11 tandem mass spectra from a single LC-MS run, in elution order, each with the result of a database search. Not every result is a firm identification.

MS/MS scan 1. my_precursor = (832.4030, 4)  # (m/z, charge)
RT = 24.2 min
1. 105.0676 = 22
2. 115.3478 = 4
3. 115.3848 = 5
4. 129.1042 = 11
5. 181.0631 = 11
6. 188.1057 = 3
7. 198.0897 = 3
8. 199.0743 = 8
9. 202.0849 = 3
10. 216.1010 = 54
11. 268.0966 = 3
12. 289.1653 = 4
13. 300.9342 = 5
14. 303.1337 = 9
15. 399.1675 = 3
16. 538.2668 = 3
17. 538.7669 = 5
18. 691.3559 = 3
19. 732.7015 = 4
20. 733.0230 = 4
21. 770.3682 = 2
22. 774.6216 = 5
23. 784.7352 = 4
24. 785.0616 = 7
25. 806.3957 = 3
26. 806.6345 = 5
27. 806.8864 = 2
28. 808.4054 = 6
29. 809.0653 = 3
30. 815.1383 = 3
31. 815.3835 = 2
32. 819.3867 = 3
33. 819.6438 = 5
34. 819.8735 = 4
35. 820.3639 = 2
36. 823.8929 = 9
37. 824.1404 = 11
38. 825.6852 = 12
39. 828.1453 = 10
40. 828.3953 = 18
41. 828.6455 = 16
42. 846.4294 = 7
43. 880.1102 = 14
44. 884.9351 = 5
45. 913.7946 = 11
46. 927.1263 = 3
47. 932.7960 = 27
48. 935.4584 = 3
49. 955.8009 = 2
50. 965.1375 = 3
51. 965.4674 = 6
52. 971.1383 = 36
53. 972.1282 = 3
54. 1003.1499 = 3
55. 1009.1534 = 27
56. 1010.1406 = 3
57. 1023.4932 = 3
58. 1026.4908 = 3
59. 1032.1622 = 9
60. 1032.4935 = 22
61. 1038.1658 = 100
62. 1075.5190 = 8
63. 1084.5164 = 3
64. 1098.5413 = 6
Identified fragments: 188.11 [a2] | 198.09 [b2-H2O] | 199.07 [b2-NH3] | 216.10 [b2] | 289.17 [y2] | 303.13 [b3] | 399.17 [b4-H2O] | 732.70 [y22+++] | 784.74 [y23+++] | 808.41 [y24+++] | 828.15 [precursor-NH3++++] | 828.40 [precursor-NH3++++ iso1] | 828.65 [precursor-NH3++++ iso2] | 846.43 [y25+++] | 880.11 [y26+++] | 884.94 [y18++] | 913.79 [y27+++] | 932.80 [y28+++] | 935.46 [y19++] | 1098.54 [y22++]
Peptide call: SQSNNGTTNARPQTTGTGTTRPQSNGPAASN(-17.03)NR
How sure: unlikely
Runners-up: SQSNNGTTNARPQTTGTGTTRPQSN(-17.03)GPAASNNR [unlikely]; SQSNNGTTNARPQTTGTGTTRPQ(-17.03)SNGPAASNNR [unlikely]

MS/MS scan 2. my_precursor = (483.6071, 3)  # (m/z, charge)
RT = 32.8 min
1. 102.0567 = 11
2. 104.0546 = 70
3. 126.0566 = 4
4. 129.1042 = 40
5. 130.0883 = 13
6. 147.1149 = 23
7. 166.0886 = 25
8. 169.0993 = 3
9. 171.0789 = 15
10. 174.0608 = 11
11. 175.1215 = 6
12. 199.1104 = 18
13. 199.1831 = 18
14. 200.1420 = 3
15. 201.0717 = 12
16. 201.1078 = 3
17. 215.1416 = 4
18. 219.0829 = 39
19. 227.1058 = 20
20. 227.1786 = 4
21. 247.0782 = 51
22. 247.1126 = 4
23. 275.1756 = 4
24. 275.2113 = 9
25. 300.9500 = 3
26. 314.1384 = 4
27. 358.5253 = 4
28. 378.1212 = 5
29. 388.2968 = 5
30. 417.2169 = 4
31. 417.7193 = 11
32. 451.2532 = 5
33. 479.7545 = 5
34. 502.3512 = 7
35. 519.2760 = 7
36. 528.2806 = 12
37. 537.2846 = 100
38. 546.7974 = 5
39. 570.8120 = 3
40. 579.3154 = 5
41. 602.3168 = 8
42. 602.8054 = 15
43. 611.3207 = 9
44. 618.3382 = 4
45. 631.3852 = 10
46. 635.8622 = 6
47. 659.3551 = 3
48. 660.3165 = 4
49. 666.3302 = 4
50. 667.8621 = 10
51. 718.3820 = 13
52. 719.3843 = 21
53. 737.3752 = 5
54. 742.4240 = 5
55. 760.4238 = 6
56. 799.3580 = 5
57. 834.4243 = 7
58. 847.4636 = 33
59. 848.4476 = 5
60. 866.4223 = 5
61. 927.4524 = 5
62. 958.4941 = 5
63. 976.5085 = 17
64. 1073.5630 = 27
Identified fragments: 102.06 [imm. E] | 104.05 [imm. M] | 129.10 [y1-H2O] | 130.09 [y1-NH3] | 147.11 [y1] | 199.18 [a2] | 227.18 [b2] | 546.80 [y10++] | 602.32 [y11-H2O++] | 602.81 [y11-NH3++] | 611.32 [y11++] | 635.86 [y12-CH4SO++] | 659.36 [y12-NH3++] | 667.86 [y12++]
Peptide call: ILENGTKVEM(+15.99)AVK picked at isotope +1
How sure: likely

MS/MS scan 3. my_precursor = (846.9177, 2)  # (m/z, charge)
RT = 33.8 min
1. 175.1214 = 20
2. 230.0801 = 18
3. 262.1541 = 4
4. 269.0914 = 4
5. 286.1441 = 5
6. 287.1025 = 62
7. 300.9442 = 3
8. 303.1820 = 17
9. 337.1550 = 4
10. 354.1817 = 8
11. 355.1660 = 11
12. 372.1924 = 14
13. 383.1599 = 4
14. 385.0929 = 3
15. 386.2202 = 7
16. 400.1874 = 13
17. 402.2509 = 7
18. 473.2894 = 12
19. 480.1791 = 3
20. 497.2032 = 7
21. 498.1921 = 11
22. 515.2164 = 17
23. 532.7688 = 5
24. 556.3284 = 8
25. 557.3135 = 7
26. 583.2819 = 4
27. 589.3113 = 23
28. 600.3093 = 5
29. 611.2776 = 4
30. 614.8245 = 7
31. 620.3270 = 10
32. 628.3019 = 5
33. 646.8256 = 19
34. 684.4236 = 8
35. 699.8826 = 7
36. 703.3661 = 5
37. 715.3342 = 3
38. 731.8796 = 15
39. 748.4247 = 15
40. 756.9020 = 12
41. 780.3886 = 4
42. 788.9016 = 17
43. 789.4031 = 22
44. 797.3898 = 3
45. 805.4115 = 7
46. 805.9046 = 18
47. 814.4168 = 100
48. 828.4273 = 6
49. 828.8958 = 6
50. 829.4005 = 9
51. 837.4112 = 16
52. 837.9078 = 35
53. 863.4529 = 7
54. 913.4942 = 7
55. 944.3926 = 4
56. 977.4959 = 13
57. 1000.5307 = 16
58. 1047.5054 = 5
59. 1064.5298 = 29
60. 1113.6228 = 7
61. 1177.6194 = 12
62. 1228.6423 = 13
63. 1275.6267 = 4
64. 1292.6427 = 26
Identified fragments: 175.12 [y1] | 230.08 [b2] | 269.09 [b3-H2O] | 286.14 [int GID] | 287.10 [b3] | 303.18 [y2] | 372.19 [a4] | 383.16 [b4-NH3] | 400.19 [b4] | 402.25 [y3] | 473.29 [y4] | 497.20 [b5-H2O] | 498.19 [b5-NH3] | 515.22 [b5] | 532.77 [y9++] | 556.33 [y5-CH4SO] | 557.31 [y10-CH4SO++] | 589.31 [y10++] | 600.31 [a6] | 611.28 [b6-NH3] | 614.82 [y11-CH4SO++] | 620.33 [y5] | 628.30 [b6] | 646.83 [y11++] | 684.42 [y6-CH4SO] | 699.88 [y13-CH4SO++] | 703.37 [y12++] | 715.33 [b7] | 731.88 [y13++] | 748.42 [y6] | 756.90 [y14-CH4SO++] | 780.39 [y14-NH3++] | 788.90 [y14++] | 789.40 [y14++ iso1] | 814.42 [precursor-CH4SO++] | 837.41 [precursor-H2O++] | 837.91 [precursor-NH3++] | 863.45 [y7] | 913.49 [y8-CH4SO] | 977.50 [y8] | 1000.53 [y9-CH4SO] | 1047.51 [y9-NH3] | 1064.53 [y9] | 1113.62 [y10-CH4SO] | 1177.62 [y10] | 1228.64 [y11-CH4SO] | 1275.63 [y11-NH3] | 1292.64 [y11]
Peptide call: DNGIDLSNDKM(+15.99)AVQR picked at isotope +1
How sure: confident

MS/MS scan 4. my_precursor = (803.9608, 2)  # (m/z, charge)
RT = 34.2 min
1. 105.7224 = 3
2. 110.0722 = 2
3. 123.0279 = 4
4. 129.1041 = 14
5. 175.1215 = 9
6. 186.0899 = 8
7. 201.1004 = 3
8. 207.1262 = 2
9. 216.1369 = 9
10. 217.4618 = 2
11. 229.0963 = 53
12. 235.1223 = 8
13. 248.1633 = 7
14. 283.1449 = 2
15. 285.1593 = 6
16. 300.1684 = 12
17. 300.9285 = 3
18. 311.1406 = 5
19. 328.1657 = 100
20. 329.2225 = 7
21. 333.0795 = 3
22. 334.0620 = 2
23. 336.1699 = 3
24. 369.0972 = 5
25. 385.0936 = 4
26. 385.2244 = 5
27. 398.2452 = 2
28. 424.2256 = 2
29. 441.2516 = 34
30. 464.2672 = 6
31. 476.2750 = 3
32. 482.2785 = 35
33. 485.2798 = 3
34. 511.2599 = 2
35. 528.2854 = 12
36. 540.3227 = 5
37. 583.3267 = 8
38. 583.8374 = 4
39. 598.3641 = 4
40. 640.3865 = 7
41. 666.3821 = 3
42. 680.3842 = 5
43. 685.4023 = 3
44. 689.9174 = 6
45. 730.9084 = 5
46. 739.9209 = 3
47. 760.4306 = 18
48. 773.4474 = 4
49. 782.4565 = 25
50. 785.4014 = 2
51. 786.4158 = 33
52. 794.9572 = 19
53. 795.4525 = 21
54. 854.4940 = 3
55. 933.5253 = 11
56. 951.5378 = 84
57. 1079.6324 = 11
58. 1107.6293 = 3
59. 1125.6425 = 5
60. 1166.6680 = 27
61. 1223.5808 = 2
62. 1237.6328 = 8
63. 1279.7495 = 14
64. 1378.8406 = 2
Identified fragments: 110.07 [imm. H] | 129.10 [y1-H2O] | 201.10 [a2] | 207.13 [int PH-CO] | 216.14 [int SK] | 229.10 [b2] | 235.12 [int PH] | 248.16 [y2] | 300.17 [a3] | 311.14 [b3-NH3] | 328.17 [b3] | 329.22 [int LSK] | 336.17 [int TPH] | 385.22 [y3] | 424.23 [b4-NH3] | 441.25 [b4] | 464.27 [y4-H2O] | 476.28 [y9++] | 482.28 [y4] | 511.26 [b5-NH3] | 528.29 [b5] | 540.32 [y10++] | 583.33 [y5] | 583.84 [y11++] | 640.39 [y12++] | 680.38 [b13++] | 689.92 [y13++] | 730.91 [b14++] | 794.96 [precursor-H2O++] | 795.45 [precursor-NH3++] | 933.53 [y9-H2O] | 951.54 [y9] | 1079.63 [y10] | 1107.63 [b11-H2O] | 1125.64 [b11] | 1166.67 [y11] | 1279.75 [y12]
Peptide call: (+43.01)-GQVLSKPGTITPHTK
How sure: likely

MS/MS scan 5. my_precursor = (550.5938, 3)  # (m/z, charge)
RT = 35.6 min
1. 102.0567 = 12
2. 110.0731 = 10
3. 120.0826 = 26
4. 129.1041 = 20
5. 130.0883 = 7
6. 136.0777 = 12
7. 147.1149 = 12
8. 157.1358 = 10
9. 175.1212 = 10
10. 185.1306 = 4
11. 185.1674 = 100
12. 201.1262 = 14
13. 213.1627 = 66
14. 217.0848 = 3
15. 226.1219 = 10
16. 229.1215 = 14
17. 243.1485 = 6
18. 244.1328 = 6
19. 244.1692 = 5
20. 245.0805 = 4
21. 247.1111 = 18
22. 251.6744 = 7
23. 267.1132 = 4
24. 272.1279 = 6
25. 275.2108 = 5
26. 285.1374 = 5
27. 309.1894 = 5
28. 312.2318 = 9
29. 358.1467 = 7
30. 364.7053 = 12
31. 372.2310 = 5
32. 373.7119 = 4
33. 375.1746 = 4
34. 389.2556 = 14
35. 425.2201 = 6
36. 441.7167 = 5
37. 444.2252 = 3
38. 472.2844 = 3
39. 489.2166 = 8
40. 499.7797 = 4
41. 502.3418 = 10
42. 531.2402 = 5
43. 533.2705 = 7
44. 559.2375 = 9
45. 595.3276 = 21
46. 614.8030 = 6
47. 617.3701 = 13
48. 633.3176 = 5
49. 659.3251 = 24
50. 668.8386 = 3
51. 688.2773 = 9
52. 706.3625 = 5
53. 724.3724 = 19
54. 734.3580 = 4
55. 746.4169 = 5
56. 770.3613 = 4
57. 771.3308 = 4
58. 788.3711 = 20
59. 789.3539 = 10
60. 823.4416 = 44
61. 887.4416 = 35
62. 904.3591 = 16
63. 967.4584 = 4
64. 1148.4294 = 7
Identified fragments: 102.06 [imm. E] | 110.07 [imm. H] | 120.08 [imm. F] | 129.10 [y1-H2O] | 130.09 [y1-NH3] | 136.08 [imm. Y] | 147.11 [y1] | 247.11 [a2] | 251.67 [y4++] | 275.21 [y2] | 309.19 [y5++] | 364.71 [y6-H2O++] | 372.23 [y3-NH3] | 373.71 [y6++] | 389.26 [y3] | 502.34 [y4] | 531.24 [a4] | 559.24 [b4] | 614.80 [y10++] | 617.37 [y5] | 688.28 [b5] | 746.42 [y6] | 904.36 [b7] | 1148.43 [b9]
Peptide call: E(-18.01)YFHETDEDINKK
How sure: likely
Runners-up: EYFHE(-18.01)TDEDINKK [unlikely]

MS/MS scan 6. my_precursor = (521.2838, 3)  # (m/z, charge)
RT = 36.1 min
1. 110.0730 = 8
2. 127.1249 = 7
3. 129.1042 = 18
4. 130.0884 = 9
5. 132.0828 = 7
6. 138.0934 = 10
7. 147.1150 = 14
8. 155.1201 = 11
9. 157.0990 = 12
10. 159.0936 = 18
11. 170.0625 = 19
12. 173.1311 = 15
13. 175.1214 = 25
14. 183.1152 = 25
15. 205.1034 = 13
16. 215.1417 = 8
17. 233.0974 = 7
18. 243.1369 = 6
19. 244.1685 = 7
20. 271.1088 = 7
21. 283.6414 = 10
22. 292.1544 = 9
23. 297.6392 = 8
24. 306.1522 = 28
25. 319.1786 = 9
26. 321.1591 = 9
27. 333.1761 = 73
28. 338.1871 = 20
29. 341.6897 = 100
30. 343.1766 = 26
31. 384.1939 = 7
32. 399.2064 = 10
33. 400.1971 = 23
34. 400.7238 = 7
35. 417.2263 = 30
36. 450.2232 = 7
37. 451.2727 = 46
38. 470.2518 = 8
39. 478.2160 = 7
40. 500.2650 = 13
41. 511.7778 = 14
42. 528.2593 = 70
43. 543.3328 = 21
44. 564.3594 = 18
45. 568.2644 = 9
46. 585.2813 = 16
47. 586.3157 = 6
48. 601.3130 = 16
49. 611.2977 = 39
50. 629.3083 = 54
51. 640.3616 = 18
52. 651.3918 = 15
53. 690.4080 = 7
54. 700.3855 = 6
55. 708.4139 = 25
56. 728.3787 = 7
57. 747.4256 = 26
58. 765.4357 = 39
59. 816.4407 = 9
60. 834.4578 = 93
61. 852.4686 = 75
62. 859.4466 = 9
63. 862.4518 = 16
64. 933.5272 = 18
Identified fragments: 175.12 [y1] | 271.11 [int S(-18.01)GGS] | 306.15 [b6-H2O++] | 321.16 [y2-NH3] | 338.19 [y2] | 343.18 [b3] | 399.21 [b8++] | 400.20 [b4] | 451.27 [y3] | 500.27 [a5] | 528.26 [b5] | 564.36 [y4] | 601.31 [a6] | 611.30 [b6-H2O] | 629.31 [b6] | 651.39 [y5] | 690.41 [y6-H2O] | 700.39 [a7] | 708.41 [y6] | 728.38 [b7] | 747.43 [y7-H2O] | 765.44 [y7] | 816.44 [y8-H2O] | 834.46 [y8] | 933.53 [y9]
Peptide call: RADGQTVS(-18.01)GGSILYR
How sure: probable

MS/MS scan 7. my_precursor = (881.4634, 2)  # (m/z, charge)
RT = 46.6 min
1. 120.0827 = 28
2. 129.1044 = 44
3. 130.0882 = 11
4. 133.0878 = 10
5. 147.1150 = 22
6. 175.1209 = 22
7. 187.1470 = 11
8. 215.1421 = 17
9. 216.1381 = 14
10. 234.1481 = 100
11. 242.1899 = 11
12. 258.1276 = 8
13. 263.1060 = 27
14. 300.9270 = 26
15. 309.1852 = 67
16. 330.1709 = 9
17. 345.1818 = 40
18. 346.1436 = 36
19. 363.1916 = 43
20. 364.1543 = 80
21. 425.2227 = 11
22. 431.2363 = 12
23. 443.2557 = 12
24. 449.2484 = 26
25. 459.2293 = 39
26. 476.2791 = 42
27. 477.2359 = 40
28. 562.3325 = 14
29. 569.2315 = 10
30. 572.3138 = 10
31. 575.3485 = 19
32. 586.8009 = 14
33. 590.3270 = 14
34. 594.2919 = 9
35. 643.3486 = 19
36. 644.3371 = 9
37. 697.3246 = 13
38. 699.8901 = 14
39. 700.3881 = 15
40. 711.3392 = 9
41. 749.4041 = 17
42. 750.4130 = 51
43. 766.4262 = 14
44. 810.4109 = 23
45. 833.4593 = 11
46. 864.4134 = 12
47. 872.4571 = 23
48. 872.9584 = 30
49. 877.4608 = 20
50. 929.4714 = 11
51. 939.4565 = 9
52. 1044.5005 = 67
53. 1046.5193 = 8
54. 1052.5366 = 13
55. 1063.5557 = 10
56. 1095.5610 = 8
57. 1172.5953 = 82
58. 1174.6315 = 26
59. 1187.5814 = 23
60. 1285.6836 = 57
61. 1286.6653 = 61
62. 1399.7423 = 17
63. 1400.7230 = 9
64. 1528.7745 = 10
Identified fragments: 120.08 [imm. F] | 129.10 [y1-H2O] | 130.09 [y1-NH3] | 147.12 [y1] | 187.15 [int TI-CO] | 215.14 [int TI] | 216.14 [y2-H2O] | 234.15 [y2] | 242.19 [int LK] | 263.11 [b2] | 330.17 [int DTI] | 345.18 [y3-H2O] | 346.14 [b3-H2O] | 363.19 [y3] | 364.15 [b3] | 443.26 [int DTIL] | 459.23 [b4-H2O] | 476.28 [y4] | 562.33 [a5] | 572.31 [b5-H2O] | 575.35 [y5] | 586.80 [y11++] | 590.33 [b5] | 594.29 [b11++] | 643.35 [y12++] | 699.89 [y13++] | 700.39 [y13++ iso1] | 750.41 [y14++] | 833.46 [b7] | 872.46 [precursor-H2O++] | 872.96 [precursor-H2O++ iso1] | 929.47 [y9] | 1044.50 [y10] | 1172.60 [y11] | 1187.58 [b11] | 1285.68 [y12] | 1399.74 [b13] | 1528.77 [b14]
Peptide call: FDTILKDN(-17.03)GAEVIESK
How sure: likely

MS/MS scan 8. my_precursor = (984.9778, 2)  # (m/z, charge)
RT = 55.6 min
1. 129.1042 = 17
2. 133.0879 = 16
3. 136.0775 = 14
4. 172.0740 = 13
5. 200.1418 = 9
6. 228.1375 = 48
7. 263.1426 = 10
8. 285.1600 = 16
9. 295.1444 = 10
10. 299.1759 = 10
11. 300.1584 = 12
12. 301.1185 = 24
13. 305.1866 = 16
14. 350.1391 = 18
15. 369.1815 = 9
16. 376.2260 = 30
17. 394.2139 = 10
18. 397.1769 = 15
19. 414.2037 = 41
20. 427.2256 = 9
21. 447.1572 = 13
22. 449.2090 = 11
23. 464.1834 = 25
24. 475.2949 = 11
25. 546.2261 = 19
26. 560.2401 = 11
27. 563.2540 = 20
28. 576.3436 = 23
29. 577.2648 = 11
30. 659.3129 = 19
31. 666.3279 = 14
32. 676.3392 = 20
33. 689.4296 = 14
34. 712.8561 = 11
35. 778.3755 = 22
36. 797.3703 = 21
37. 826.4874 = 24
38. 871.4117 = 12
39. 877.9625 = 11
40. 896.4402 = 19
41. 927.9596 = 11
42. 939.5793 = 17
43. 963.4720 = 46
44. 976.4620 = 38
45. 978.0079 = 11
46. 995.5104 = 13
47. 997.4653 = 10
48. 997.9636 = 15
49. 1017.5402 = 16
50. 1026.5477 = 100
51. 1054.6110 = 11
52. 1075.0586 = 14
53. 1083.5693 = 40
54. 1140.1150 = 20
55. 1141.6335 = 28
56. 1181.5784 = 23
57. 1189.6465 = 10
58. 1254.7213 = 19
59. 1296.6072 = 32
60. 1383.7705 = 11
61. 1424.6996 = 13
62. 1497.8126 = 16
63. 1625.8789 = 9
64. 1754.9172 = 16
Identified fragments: 200.14 [a2] | 228.14 [b2] | 299.18 [b3] | 300.16 [int IAD] | 414.20 [b4] | 666.33 [y5] | 712.86 [y12++] | 778.38 [y13++] | 797.37 [y6] | 871.41 [y15++] | 896.44 [y7] | 927.96 [y16++] | 976.46 [precursor-NH3++] | 995.51 [y8] | 1181.58 [y10] | 1296.61 [y11] | 1424.70 [y12]
Peptide call: (+43.01)-AIADMKDGEVVMFENTR
How sure: probable

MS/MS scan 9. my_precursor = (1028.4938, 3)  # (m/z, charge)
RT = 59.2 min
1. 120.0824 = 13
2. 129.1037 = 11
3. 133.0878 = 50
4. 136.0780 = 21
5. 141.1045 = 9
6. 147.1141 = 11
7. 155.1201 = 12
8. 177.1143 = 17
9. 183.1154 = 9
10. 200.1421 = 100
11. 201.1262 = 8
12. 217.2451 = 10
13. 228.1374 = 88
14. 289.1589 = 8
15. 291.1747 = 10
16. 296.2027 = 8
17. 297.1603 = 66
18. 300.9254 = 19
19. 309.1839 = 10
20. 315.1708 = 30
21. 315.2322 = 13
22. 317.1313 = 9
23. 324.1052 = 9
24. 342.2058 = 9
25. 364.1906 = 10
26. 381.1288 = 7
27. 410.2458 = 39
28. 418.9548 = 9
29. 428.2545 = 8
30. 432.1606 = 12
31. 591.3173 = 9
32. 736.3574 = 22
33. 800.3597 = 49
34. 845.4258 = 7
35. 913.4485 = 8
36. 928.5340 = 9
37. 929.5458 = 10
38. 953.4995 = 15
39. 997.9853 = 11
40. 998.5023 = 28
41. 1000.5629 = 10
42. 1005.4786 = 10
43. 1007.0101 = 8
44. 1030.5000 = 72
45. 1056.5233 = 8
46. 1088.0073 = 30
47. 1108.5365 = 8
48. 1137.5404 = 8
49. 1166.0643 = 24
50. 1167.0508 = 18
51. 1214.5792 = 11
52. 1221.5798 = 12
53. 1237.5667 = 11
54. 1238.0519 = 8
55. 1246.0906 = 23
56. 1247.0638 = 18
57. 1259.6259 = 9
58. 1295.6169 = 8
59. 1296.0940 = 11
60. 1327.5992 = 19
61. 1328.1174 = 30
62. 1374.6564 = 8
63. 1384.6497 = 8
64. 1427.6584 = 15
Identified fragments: 120.08 [imm. F] | 129.10 [y1-H2O] | 136.08 [imm. Y] | 147.11 [y1] | 183.12 [int IS-H2O] | 200.14 [a2] | 201.13 [int IS] | 228.14 [b2] | 297.16 [b3-H2O] | 315.17 [b3] | 317.13 [int C(+57.02)GV] | 324.11 [int YC(+57.02)] | 364.19 [int SLY] | 381.13 [int YC(+57.02)G] | 410.25 [b4-H2O] | 428.25 [b4] | 432.16 [int C(+57.02)GVD] | 591.32 [b5] | 736.36 [y6-CH4SO] | 800.36 [y6] | 913.45 [y7] | 1328.12 [b24-NH3++] | 1374.66 [y24-H2O++]
Peptide call: NISLYC(+57.02)GVDPTGDSMHIGHLIPFM(+15.99)MMK picked at isotope +3
How sure: unlikely
Runners-up: NISLYC(+57.02)GVDPTGDSMHIGHLIPFMM(+15.99)MK picked at isotope +3 [unlikely]; NISLYC(+57.02)GVDPTGDSMHIGHLIPFMMM(+15.99)K picked at isotope +3 [unlikely]

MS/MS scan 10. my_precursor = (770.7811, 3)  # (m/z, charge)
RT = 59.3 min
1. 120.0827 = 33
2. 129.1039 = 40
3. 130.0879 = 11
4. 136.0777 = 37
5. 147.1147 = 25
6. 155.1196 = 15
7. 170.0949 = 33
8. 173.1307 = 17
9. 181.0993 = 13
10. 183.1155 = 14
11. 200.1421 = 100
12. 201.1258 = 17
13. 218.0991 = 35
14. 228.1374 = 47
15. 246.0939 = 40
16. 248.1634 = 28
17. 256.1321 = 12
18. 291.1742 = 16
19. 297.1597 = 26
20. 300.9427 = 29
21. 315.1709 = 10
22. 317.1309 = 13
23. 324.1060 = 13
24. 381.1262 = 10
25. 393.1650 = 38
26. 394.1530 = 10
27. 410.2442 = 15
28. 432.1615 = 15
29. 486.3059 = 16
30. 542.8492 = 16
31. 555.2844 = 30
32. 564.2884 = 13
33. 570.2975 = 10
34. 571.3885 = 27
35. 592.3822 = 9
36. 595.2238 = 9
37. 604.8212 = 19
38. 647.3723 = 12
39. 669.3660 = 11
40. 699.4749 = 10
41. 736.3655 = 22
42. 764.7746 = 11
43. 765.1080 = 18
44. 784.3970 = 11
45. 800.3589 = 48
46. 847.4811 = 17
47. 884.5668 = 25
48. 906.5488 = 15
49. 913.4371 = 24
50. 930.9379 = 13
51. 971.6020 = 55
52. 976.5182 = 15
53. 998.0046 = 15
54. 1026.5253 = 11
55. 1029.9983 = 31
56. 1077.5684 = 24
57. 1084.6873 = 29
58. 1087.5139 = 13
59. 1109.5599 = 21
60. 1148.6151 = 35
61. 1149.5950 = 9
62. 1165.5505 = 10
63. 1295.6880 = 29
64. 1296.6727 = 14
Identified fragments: 129.10 [y1-H2O] | 130.09 [y1-NH3] | 147.11 [y1] | 228.14 [a2] | 248.16 [y2] | 256.13 [b2] | 315.17 [int DKA] | 486.31 [y9++] | 542.85 [y10++] | 555.28 [b10-H2O++] | 564.29 [b10++] | 570.30 [b5] | 571.39 [y5] | 592.38 [y11++] | 604.82 [b11-H2O++] | 669.37 [b6] | 764.77 [precursor-H2O+++] | 765.11 [precursor-NH3+++] | 784.40 [b7] | 884.57 [y8] | 906.55 [y17++] | 913.44 [b8] | 971.60 [y9] | 1026.53 [b9] | 1084.69 [y10] | 1109.56 [b10-H2O]
Peptide call: (+27.99)-NLDKAVDELTVISGQKPLITK
How sure: possible

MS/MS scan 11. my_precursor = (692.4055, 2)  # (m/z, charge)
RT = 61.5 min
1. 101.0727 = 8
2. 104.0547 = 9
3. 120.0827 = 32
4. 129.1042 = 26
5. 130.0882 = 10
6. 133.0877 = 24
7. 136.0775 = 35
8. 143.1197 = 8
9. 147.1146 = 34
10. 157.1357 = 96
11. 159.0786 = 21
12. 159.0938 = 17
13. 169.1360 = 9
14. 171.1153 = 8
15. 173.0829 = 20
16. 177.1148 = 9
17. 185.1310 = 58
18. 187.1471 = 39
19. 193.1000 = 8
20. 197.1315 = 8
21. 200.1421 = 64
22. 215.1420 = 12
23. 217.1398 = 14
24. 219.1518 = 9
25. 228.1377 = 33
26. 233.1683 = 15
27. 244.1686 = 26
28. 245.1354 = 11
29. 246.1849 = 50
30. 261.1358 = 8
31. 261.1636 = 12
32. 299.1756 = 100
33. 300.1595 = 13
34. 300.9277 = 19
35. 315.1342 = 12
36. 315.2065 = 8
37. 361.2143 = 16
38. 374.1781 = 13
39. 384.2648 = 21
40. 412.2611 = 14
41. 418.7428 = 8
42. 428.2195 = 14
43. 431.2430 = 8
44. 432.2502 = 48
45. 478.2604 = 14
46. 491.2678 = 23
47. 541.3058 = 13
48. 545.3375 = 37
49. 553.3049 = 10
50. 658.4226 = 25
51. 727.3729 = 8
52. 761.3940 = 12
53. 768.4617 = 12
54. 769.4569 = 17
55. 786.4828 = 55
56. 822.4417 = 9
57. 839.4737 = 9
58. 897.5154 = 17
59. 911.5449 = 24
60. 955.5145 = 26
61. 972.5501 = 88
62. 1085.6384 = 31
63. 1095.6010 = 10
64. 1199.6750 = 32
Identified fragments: 101.07 [imm. Q] | 129.10 [y1-H2O] | 130.09 [y1-NH3] | 147.11 [y1] | 157.14 [a2] | 185.13 [b2] | 200.14 [int LN-CO] | 228.14 [int LN] | 246.18 [y2] | 299.18 [b3] | 300.16 [int IE(+57.02)] | 315.13 [int E(+57.02)Q] | 361.21 [y3] | 384.26 [a4] | 412.26 [b4] | 428.22 [int IE(+57.02)Q] | 432.25 [y4] | 478.26 [y8-NH3++] | 541.31 [int IE(+57.02)QI] | 545.34 [y5] | 658.42 [y6] | 769.46 [y7-NH3] | 786.48 [y7] | 822.44 [b7-NH3] | 839.47 [b7] | 955.51 [y8-NH3] | 972.55 [y8] | 1085.64 [y9] | 1199.68 [y10]
Peptide call: ALNIE(+57.02)QIIADVK
How sure: likely

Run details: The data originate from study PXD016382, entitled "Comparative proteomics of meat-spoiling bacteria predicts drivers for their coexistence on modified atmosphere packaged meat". Proteolysis was carried out with trypsin. Mass spectrometer Q Exactive HF-X, fragmentation HCD.